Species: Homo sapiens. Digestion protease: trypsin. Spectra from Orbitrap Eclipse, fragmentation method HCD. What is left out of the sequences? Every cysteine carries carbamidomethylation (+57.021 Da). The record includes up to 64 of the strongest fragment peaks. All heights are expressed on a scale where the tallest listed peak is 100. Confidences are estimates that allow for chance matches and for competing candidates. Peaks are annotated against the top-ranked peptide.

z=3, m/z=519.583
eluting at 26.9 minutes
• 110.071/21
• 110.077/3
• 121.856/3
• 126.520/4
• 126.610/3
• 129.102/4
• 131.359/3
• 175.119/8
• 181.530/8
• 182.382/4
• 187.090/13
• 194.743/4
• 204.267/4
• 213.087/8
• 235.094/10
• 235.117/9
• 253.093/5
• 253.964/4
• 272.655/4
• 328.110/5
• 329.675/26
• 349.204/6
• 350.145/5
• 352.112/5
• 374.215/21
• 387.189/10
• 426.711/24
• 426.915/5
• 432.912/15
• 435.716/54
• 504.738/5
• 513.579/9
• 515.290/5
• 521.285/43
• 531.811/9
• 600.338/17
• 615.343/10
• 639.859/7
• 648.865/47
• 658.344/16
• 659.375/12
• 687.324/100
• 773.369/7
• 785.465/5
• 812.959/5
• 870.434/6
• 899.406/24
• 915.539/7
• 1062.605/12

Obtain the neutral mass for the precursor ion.
1555.727 Da; that is (m/z − 1.00728) times 3.

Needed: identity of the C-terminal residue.
Residue: arginine (R).

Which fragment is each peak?
175.119: y1 +R, 374.215: y3 +AQ, 521.285: y4 +F, 658.344: y5 +H, 329.675: y5²⁺, 773.369: y6 +D, 387.189: y6²⁺, 435.716: y7²⁺ +P, 687.324: b6, 899.406: b8 +PD, 426.711: y7-H2O²⁺, 513.579: precursor-H2O³⁺, 213.087: internal-DP, 253.093: internal-DH, 350.145: internal-PDH, 110.071: Imm-H

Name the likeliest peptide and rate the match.
ASRWADPDHFAQR
Confidence: very high, 99%

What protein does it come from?
Exostosin-1 (EXT1, Q16394), residues 689 to 701.

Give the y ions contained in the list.
y1, y3, y4, y5, y6 and y7.

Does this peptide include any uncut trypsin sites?
Cleavage was missed after R3, for a total of 1.